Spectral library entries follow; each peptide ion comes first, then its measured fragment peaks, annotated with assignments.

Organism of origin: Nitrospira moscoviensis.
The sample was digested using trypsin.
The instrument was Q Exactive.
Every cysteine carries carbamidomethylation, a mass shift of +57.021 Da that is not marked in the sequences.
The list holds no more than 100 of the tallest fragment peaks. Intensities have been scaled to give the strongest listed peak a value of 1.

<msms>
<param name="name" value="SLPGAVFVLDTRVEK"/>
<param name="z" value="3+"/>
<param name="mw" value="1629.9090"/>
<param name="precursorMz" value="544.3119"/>
<mass>173.129 226.119 632.373 155.082 459.297 860.485 297.192 325.187 120.081 472.257 1106.622 747.401 201.124 959.553 129.103 289.192 219.150 444.262 183.175 316.690 228.135 500.284 201.185 261.124 147.113 233.129 130.087 185.166 247.145 374.245 874.491 175.119 571.324 504.281 614.368 127.087 204.139 128.107 553.816 198.124 143.118 486.267 375.201 978.530 221.128 732.395 777.436 209.128 373.187 613.370 1205.690 183.113 159.113 667.379 318.183 619.305 244.166 130.066 171.113 124.076 430.745 159.092 715.904 714.377 374.203 213.160 1206.677 1333.737 347.210 119.049 297.127 477.941 477.606 831.458 842.470 776.426 729.389 480.280 813.445 730.379 119.086 258.148 427.235 183.149 446.275 249.124 573.311 585.338 307.116 172.109 437.749 799.441 346.213 186.124 1077.577 229.118 200.140 531.329 273.161 187.108</mass>
<int>1.000 0.500 0.323 0.266 0.246 0.243 0.240 0.236 0.231 0.221 0.197 0.168 0.154 0.149 0.127 0.114 0.114 0.112 0.104 0.101 0.096 0.092 0.091 0.089 0.086 0.082 0.081 0.079 0.078 0.076 0.073 0.073 0.071 0.068 0.059 0.057 0.056 0.053 0.047 0.047 0.047 0.046 0.044 0.044 0.043 0.042 0.040 0.040 0.039 0.037 0.034 0.033 0.033 0.030 0.030 0.030 0.029 0.028 0.028 0.025 0.025 0.024 0.023 0.023 0.022 0.022 0.022 0.022 0.022 0.022 0.021 0.021 0.021 0.021 0.019 0.019 0.019 0.019 0.019 0.018 0.018 0.018 0.018 0.017 0.017 0.017 0.016 0.016 0.016 0.016 0.015 0.015 0.014 0.014 0.014 0.014 0.014 0.013 0.013 0.013</int>
<assignment>"a2" "PGA internal" "y5" "PG internal" "VFVL internal" "y7" "" "PGAV internal" "imm. F" "PGAVF internal" "y9" "y6" "b2" "y8" "y1-H2O" "" "VF-CO internal" "" "" "y5^2+" "GAV internal" "" "" "" "y1" "" "y1-NH3" "VL-CO internal" "VF internal" "" "" "" "PGAVFV internal" "" "y5-H2O" "PG-CO internal" "" "" "y9^2+" "" "AV-CO internal" "LDTR internal" "GAVF internal" "" "" "" "" "" "" "" "y10" "b2-H2O" "" "y12^2+" "AVF internal" "" "" "y2-NH3^2+" "AV internal" "" "y7^2+" "" "y13^2+" "" "y6^2+" "VL internal" "" "y12" "" "" "" "y13^3+ M+1" "y13^3+" "" "y7-H2O" "" "y6-H2O" "y8^2+" "" "y6-NH3" "" "y2-H2O" "" "" "" "" "" "" "" "" "" "" "VFV internal" "" "" "LD internal" "" "y4" "" ""</assignment>
</msms>
Chance of being right: 99%

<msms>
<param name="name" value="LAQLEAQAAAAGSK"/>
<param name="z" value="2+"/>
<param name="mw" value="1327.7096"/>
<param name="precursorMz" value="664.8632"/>
<mass>101.072 136.076 786.412 129.102 313.188 185.130 175.120 362.203 157.134 903.444 147.092 110.072 1016.521 774.404 200.104 575.313 197.129 147.113 433.243 214.155 291.166 325.187 226.120 123.081 343.197 885.462 904.435 703.377 470.351 425.208 225.124 354.166 836.214 153.584 329.184 504.275 130.087 117.585 200.140 984.535 243.135 120.082 143.119 328.151 285.155 233.132 586.352 169.133 744.223 143.768 129.066 143.518 239.156 332.743 266.252 127.087 384.767 213.162 196.144 181.098 130.944 125.900 314.186 115.087 121.868</mass>
<int>1.000 0.572 0.567 0.532 0.513 0.390 0.350 0.338 0.332 0.310 0.297 0.282 0.280 0.271 0.261 0.260 0.252 0.210 0.182 0.181 0.177 0.161 0.159 0.148 0.142 0.142 0.140 0.133 0.133 0.129 0.129 0.129 0.125 0.125 0.119 0.119 0.118 0.118 0.117 0.114 0.101 0.101 0.101 0.100 0.095 0.094 0.094 0.092 0.090 0.089 0.089 0.086 0.086 0.084 0.084 0.083 0.083 0.082 0.081 0.080 0.079 0.076 0.076 0.072 0.069</int>
<assignment>"imm. Q" "" "" "y1-H2O" "b3" "b2" "" "y4" "a2" "y10" "" "" "y11" "y9" "AAG internal" "y7" "" "y1" "y5" "" "y3" "" "" "" "" "" "" "y8" "" "" "" "" "" "" "" "y6" "y1-NH3" "" "" "" "" "" "" "" "AAAA internal" "" "" "" "" "" "" "" "" "" "" "" "" "" "" "" "" "" "" "" ""</assignment>
</msms>
Chance of being right: 99%